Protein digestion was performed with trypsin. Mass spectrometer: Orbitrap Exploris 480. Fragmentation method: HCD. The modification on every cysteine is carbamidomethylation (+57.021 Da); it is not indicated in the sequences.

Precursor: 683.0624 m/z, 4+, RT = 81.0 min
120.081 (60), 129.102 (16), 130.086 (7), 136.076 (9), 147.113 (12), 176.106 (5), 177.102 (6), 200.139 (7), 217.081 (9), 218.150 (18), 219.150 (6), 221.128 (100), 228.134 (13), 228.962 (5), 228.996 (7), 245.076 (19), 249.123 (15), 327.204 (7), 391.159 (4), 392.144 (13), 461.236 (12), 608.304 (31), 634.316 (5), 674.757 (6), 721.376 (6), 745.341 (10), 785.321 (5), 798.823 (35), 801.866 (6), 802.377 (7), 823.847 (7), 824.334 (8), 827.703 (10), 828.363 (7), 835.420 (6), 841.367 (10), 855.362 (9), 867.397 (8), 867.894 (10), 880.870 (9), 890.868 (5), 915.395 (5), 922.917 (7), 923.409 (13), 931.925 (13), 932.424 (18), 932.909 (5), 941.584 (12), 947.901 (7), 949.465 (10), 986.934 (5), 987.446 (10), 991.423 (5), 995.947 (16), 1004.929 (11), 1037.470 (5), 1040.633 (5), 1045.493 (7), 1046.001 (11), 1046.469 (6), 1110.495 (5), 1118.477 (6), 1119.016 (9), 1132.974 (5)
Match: TFDEFVQEMIFGNLANNIFNEAK plus a calcium ion in place of two protons (+37.947 Da), site not determined (90%)
Measured neutral mass: 2728.220 Da
Interpreted peaks: F immonium at 120.081; y1-H2O at 129.102; y1-NH3 at 130.086; y1 at 147.113; y2-H2O at 200.139; internal DE-CO at 217.081; y2 at 218.150; a2 at 221.128; internal VQ at 228.134; internal DE at 245.076; b2 at 249.123; internal FNE at 391.159; internal FDE at 392.144; y4 at 461.236; y5 at 608.304; y6 at 721.376; y7 at 835.420; b7 at 867.397; y16-H2O++ at 922.917; y16-NH3++ at 923.409; y16++ at 931.925; y16++ 13C at 932.424; y8 at 949.465; y17-H2O++ at 986.934; y17-NH3++ at 987.446; y17++ at 995.947; y18++ at 1045.493; y18++ 13C at 1046.001; y19-NH3++ at 1110.495; y19++ at 1119.016